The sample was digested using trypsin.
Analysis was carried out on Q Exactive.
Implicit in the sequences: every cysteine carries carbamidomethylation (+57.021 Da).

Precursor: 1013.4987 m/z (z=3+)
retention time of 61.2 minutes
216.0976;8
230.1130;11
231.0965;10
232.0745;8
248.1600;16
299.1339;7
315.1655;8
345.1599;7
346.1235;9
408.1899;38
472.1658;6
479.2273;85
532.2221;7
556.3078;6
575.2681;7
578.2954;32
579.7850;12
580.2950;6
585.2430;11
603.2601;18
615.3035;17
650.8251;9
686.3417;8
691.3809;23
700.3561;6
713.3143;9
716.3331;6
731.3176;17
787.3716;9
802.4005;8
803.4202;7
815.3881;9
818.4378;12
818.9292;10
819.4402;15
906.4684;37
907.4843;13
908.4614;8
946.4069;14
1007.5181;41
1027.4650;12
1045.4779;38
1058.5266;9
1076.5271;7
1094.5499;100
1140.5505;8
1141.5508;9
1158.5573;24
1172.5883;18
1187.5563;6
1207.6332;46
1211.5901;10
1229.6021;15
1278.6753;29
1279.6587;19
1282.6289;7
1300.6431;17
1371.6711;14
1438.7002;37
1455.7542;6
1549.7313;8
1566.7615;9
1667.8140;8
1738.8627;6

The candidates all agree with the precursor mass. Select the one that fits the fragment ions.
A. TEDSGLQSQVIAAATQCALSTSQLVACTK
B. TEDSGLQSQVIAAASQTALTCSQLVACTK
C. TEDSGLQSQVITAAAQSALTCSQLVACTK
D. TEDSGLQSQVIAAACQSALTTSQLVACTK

A
Matched b and y ions per candidate: 24 for A, 19 for B, 16 for C and 20 for D.

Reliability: confident, 99%
Peak annotations:
  248.1600 y2
  408.1899 y3
  479.2273 y4
  578.2954 y5
  691.3809 y6
  819.4402 y7
  906.4684 y8
  1007.5181 y9
  1094.5499 y10
  1207.6332 y11
  1278.6753 y12
  1438.7002 y13
  1566.7615 y14
  1667.8140 y15
  231.0965 b2
  346.1235 b3
  603.2601 b6
  731.3176 b7
  946.4069 b9
  1045.4779 b10
  1158.5573 b11
  1229.6021 b12
  1300.6431 b13
  1371.6711 b14
  1549.7313 y14-NH3
  472.1658 b5-H2O
  713.3143 b7-H2O
  1027.4650 b10-H2O
  1140.5505 b11-H2O
  1211.5901 b12-H2O
  1282.6289 b13-H2O
  575.2681 a6
  216.0976 internal QS
  230.1130 internal TQ
  232.0745 internal CA
  315.1655 internal SQV
  345.1599 internal CAL
  1141.5508 b11-H2O 13C